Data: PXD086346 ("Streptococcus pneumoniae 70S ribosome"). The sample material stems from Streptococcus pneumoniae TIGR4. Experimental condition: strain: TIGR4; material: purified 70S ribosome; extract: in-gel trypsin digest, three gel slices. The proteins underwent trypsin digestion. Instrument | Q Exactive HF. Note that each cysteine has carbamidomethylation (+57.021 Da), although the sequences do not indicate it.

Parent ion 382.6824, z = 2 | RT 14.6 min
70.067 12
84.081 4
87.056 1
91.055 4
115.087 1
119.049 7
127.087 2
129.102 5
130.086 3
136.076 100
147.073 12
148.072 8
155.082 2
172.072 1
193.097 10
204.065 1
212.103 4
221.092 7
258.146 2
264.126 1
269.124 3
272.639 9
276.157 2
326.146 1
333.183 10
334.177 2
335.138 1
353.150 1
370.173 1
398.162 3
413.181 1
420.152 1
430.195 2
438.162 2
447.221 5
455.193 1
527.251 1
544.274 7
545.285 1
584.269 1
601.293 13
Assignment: YGPNGEK
Confidence: very strong, 99%
Close rivals: n/a
PTMs: none
Elemental formula: C33H49N9O12
Error: +0.2 ppm
Matched intensity: 81%
Backbone bonds with an ion: 5 of 6
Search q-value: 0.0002
Source protein: Small ribosomal subunit protein uS8 (rpsH, P66632)
Residues: 66-72
Species: Streptococcus pneumoniae
Measured neutral mass: 763.350 Da
Residues the ladder does not order: E6-K7
What each peak is: 136.08 = imm Y, 601.29 = y6, 70.07 = imm P, 333.18 = y3, 193.10 = a2, 272.64 = y5^2+, 221.09 = b2, 544.27 = y5, 447.22 = y4, 129.10 = y1-H2O, 84.08 = imm K-NH3, 212.10 = int(PN), 269.12 = int(GPN), 130.09 = y1-NH3, 430.20 = y4-NH3, 127.09 = int(GP-CO), 258.15 = y2-H2O, 276.16 = y2, 155.08 = int(GP), 172.07 = int(NG), 264.13 = y5-NH3^2+, 87.06 = imm N, 527.25 = y5-NH3, 584.27 = y6-NH3, 326.15 = int(GPNG)